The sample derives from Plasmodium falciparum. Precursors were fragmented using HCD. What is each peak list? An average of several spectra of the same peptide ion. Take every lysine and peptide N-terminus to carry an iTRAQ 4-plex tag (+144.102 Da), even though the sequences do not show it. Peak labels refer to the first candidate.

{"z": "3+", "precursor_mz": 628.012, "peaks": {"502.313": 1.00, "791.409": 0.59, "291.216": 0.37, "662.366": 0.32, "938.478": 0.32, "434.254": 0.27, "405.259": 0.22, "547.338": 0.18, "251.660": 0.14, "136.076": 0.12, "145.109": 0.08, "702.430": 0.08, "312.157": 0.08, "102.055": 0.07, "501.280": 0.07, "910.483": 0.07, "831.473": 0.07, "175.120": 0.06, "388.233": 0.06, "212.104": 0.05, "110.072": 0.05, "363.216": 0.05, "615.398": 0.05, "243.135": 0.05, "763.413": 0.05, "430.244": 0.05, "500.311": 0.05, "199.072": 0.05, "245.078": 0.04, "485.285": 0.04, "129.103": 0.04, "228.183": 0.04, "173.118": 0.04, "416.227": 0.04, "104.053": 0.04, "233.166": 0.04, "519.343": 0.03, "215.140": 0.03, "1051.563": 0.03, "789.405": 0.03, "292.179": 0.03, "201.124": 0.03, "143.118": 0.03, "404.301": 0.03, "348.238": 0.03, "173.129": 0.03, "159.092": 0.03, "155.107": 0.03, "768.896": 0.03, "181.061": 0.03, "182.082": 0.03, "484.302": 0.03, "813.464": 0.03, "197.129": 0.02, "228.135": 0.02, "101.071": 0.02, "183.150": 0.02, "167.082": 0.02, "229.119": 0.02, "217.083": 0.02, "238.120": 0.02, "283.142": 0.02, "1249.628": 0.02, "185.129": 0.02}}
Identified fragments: 291.216 y1+, 405.259 y2+, 502.313 y3+, 251.660 y3++, 615.398 y4+, 702.430 y5+, 831.473 y6+, 292.179 b1+, 363.216 b2+, 434.254 b3+, 547.338 b4+, 662.366 b5+, 791.409 b6+, 938.478 b7+, 1051.563 b8+, 388.233 y2-NH3+, 484.302 y3-H2O+, 485.285 y3-NH3+, 813.464 y6-H2O+, 1249.628 b10-H2O+, 519.343 a4+, 763.413 a6+, 910.483 a7+, 173.129 int SL-CO, 185.129 int AI, 199.072 int ES-H2O, 201.124 int SL, 212.104 int PN, 215.140 int IE-CO, 217.083 int ES, 229.119 int ID, 243.135 int IE, 245.078 int DE, 102.055 E immonium, 145.109 intact tag
Sequence: FAAIDEFIESLPNK
Posterior probability: 99%
Mods: only the fixed ones | Formula: C82[13C]6H136N18[15N]2O25 | Calculated monoisotopic mass: 1881.0127 Da | Share of listed intensity explained: 80% | Bonds covered: 13 of 13 | Source protein: Multidrug resistance protein 1 (PF3D7_0523000, Q7K6A5) | Taxon: Plasmodium falciparum